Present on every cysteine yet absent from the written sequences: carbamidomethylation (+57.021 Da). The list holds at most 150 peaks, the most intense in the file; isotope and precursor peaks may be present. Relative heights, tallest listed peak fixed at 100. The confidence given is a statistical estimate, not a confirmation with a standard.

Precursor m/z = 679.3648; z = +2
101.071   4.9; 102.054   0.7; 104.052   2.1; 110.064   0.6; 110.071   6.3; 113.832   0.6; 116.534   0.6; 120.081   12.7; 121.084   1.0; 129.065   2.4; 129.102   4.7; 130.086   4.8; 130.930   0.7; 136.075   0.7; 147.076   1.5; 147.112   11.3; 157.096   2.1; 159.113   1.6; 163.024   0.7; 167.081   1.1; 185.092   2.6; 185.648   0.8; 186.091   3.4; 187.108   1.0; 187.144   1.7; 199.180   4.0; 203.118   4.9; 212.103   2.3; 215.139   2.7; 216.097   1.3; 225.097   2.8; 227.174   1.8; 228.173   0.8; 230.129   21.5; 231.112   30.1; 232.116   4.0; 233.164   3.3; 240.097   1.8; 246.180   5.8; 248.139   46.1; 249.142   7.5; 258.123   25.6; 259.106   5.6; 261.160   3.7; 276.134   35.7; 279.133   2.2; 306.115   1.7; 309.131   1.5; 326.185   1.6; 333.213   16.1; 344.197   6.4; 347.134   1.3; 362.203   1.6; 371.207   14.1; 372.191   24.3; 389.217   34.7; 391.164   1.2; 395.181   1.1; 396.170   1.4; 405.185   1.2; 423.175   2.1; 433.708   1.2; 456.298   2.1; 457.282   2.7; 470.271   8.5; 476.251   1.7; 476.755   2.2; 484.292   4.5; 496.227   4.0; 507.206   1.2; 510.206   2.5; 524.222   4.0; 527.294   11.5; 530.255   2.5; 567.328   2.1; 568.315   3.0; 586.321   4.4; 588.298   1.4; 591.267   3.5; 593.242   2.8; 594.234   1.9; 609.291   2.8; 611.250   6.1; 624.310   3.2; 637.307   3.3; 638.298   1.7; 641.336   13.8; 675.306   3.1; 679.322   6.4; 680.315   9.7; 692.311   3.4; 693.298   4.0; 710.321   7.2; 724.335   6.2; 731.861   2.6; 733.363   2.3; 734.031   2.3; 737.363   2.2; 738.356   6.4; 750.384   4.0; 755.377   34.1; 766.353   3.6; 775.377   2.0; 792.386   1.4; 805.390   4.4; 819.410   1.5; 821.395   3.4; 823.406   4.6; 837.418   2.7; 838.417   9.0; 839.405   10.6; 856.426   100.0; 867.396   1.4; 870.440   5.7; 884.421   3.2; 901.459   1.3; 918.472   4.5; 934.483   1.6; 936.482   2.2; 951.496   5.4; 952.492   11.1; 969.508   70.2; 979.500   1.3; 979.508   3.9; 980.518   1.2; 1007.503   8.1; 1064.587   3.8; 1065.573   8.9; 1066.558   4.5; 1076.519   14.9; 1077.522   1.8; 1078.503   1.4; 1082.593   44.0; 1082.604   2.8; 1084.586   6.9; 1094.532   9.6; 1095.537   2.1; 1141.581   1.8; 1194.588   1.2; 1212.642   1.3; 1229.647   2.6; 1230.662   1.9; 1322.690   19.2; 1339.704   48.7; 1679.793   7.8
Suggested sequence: QFLLTNNGHSVK
Confidence: 0.99
Close rivals: -
Molecular formula: C60H96N18O18
Precursor error: +0.0 ppm
Matched intensity: 65%
Bonds covered: 10 of 11
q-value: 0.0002
Precursor neutral mass: 1356.715 Da
Annotated peaks: y8 at 856.426, y9 at 969.508, a2 at 248.139, y10 at 1082.593, b2 at 276.134, b3 at 389.217, y7 at 755.377, b2-H2O at 258.123, b3-NH3 at 372.191, y3 at 333.213, b3-H2O at 371.207, y6 at 641.336, imm. F at 120.081, y5 at 527.294, y1 at 147.112, y9-NH3 at 952.492, y8-NH3 at 839.405, b10-H2O at 1094.532, y8-H2O at 838.417, y10-NH3 at 1065.573, y4 at 470.271, b9-H2O at 1007.503, a2 13C at 249.142, y7-NH3 at 738.356, imm. H at 110.071, y2 at 246.180, b8-H2O at 870.440, b2-NH3 at 259.106, y9-H2O at 951.496, a1 at 101.071, y1-NH3 at 130.086, y1-H2O at 129.102, b4-H2O at 484.292, b5-NH3 at 586.321, int(LL-CO) at 199.180, y10-H2O at 1064.587, int(FL) at 261.160, int(FL-CO) at 233.164, y6-NH3 at 624.310, int(HS) at 225.097, int(LT) at 215.139, y7-H2O at 737.363, int(NNGH) at 423.175, b10-H2O 13C at 1095.537, int(LL) at 227.174, int(LT-CO) at 187.144, y9-H2O^2 at 476.251, int(SV-CO) at 159.113, int(NGH) at 309.131, y11-NH3 at 1212.642, int(TN) at 216.097, b11-NH3 at 1194.588, imm. F 13C at 121.084, int(SV) at 187.108

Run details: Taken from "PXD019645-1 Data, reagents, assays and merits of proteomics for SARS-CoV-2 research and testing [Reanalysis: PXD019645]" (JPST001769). The protein sample was treated with trypsin for digestion. The instrument was Orbitrap Fusion Lumos.